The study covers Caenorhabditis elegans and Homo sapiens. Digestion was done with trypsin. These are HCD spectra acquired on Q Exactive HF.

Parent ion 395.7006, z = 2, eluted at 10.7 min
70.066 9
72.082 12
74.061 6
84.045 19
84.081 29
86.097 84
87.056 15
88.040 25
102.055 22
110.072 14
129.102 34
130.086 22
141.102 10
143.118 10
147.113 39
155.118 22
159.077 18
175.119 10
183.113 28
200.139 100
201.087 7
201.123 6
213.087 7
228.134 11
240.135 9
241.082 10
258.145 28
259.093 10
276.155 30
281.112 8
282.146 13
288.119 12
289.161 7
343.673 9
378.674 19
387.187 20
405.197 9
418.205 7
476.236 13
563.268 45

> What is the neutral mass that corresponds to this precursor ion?
789.387 Da. Working: subtract the proton mass 1.00728 from the m/z, then multiply by 2.

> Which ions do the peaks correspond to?
y1 +K 147.11, y2 +E 276.16, y3 +E 405.20, y4 +A 476.24, y5 +S 563.27, b2 +NL 228.13, y1-H2O 129.10, y1-NH3 130.09, y2-H2O 258.15, a1 87.06, a2 200.14, p-NH3++ 387.19, int. SA 159.08, int. LS-H2O 183.11, int. AE 201.09, int. LS 201.12, int. EE-H2O 241.08, int. EE 259.09, int. SAE 288.12, Imm-E-H2O 84.05, Imm-K-NH3 84.08, Imm-L/I 86.10, Imm-E 102.06

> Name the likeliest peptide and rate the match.
NLSAEEK
Match confidence: firm

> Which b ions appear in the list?
b2.